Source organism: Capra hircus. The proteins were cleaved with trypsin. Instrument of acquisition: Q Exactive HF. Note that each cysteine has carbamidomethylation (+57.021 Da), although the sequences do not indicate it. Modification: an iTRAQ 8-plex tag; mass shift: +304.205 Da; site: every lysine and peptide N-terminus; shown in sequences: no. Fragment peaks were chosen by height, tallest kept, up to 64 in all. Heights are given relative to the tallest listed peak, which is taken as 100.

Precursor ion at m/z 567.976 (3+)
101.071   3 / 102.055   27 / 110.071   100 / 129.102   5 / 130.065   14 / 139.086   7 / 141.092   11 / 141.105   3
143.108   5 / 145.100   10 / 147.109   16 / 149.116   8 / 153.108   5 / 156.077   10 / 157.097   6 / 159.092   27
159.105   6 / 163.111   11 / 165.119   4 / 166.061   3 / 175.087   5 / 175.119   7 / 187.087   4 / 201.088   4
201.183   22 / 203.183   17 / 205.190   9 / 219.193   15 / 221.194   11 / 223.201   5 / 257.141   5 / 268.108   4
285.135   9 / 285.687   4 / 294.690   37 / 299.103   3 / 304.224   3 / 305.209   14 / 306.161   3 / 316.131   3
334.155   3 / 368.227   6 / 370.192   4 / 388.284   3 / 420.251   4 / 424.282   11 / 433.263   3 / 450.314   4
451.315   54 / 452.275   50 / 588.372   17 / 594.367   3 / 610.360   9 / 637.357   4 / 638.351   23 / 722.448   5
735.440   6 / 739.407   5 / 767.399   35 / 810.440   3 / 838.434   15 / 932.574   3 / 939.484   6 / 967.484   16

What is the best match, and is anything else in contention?
FWEAEFHK
Conf.: 99%
Other candidates: none

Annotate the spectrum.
{"451.315": "y1", "588.372": "y2", "294.690": "y2 2+", "735.440": "y3", "368.227": "y3 2+", "452.275": "b1", "638.351": "b2", "767.399": "b3", "838.434": "b4", "967.484": "b5", "424.282": "a1", "610.360": "a2", "739.407": "a3", "810.440": "a4", "939.484": "a5", "285.135": "int FH", "102.055": "immonium E", "110.071": "immonium H", "159.092": "immonium W", "305.209": "cleaved tag"}

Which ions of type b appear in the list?
b1, b2, b3, b4 and b5.

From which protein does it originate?
Cysteine--tRNA ligase, cytoplasmic (CARS1, A0A452FSZ5), residues 296 to 303.